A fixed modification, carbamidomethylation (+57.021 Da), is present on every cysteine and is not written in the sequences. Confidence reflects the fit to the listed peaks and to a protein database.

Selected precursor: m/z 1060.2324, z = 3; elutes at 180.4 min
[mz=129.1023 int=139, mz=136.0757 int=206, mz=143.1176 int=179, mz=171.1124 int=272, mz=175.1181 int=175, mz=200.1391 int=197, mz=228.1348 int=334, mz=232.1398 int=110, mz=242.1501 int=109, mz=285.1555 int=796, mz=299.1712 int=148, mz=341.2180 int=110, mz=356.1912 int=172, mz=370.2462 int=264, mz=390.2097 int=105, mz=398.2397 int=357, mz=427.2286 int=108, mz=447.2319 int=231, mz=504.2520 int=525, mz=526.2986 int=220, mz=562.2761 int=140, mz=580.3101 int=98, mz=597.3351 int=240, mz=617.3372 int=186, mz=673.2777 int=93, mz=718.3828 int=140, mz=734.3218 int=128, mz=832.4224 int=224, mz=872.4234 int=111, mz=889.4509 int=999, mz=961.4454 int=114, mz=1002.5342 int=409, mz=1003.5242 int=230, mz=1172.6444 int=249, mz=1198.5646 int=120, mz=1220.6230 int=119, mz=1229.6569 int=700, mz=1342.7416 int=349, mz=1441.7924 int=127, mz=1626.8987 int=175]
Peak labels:
- y1+, 175.12
- y2+, 232.14
- y4+, 390.21
- y5+, 447.23
- y6+, 504.25
- y7+, 617.34
- y8+, 718.38
- y9+, 832.42
- y10+, 889.45
- y11+, 1002.53
- y13+, 1172.64
- y14+, 1229.66
- y15+, 1342.74
- y19+, 1626.90
- y33+++, 1003.52
- b2+, 171.11
- b3+, 285.16
- b4+, 398.24
- b5+, 526.30
- b6+, 597.34
- b12+, 1198.56
- y10-NH3+, 872.42
- b6-NH3+, 580.31
- a2+, 143.12
- a4+, 370.25
- internal-NI-CO, 200.14
- internal-NI, 228.13
- internal-IQ, 242.15
- internal-GAIG, 299.17
- internal-VLGA, 341.22
- internal-NIQ, 356.19
- internal-NIQA, 427.23
Possible identities:
  AVNIQAGSDENVLGAIGGAVLGGLLGNTIGGGTGR: 99%
Formula: C134H228N42O47
Calculated mass: 3177.6742 Da
Explained intensity: 89%
Backbone bonds with an ion: 20 of 34
Taxon: Proteus mirabilis
Observed mass: 3177.675 Da
Order taken from the database: A1-V2, G7-V12, L13-I16, G17-V20, G23-L24, G32-T33

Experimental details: The study covers Candida albicans and Proteus mirabilis HI4320. The sample: strain: HI4320; medium: KBM cell culture medium; treatment: none (unconditioned medium); time: 5 h. The digestion used trypsin. The data come from Q Exactive HF.